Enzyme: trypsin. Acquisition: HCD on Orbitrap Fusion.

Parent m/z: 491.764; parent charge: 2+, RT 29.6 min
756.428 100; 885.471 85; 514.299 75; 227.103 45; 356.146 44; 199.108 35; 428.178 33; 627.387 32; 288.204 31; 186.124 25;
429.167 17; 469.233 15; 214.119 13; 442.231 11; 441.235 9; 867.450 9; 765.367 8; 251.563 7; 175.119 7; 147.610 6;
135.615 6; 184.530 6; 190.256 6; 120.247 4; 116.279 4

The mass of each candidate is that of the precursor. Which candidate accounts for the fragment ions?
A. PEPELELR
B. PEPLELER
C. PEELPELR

Answer: C, PEELPELR. Matched b and y fragment ions: 5 for A, 4 for B and 9 for C.

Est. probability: 99%
Fragment matches: 175.119: y1, 288.204: y2, 514.299: y4, 627.387: y5, 756.428: y6, 885.471: y7, 227.103: b2, 356.146: b3, 469.233: b4, 199.108: a2, 441.235: a4